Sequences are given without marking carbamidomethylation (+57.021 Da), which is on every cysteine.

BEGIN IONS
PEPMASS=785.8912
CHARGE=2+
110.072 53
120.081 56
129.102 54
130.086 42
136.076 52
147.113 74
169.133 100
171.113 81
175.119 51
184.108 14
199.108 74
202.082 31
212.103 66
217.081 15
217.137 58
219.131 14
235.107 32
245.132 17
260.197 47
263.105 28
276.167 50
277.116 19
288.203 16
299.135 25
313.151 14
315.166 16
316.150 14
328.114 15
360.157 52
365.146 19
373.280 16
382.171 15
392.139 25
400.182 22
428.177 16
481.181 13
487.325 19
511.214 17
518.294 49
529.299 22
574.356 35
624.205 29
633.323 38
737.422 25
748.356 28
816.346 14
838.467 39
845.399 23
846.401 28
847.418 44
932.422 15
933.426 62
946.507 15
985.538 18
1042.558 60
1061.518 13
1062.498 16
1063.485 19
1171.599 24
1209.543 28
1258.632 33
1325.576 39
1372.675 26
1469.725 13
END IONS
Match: TPNSEGFTYSNLLK
Confidence: 99%
Could also be: none
Mods: none
Chemical formula: C70H107N17O24
Calculated mass: 1569.7675 Da
Bond coverage: 13 of 13
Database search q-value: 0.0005
Source protein: Reticulocalbin-3 (LOC118263435, A0A2H1WQL7)
Annotated peaks: y1 at 147.11, y2 at 260.20, y3 at 373.28, y4 at 487.33, y5 at 574.36, y6 at 737.42, y7 at 838.47, y8 at 985.54, y9 at 1042.56, y10 at 1171.60, y11 at 1258.63, y12 at 1372.68, y13 at 1469.73, b2 at 199.11, b3 at 313.15, b4 at 400.18, y1-H2O at 129.10, y1-NH3 at 130.09, b4-H2O at 382.17, b5-H2O at 511.21, b8-H2O at 816.35, a2 at 171.11, PNS internal at 299.14, SNL internal at 315.17, YSN internal at 365.15, PNSE internal at 428.18, immonium F at 120.08, immonium Y at 136.08

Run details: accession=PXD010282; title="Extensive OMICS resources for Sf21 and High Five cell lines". Species listed for the study: Spodoptera frugiperda and Trichoplusia ni. The sample: strain: Sf21; material: cells; extract: tryptic peptides, high pH reversed-phase prefractionated; method: MaxQuant Andromeda peak list, HCD FTMS. Protease: trypsin. Note that fragments of known charge are reported as if singly charged.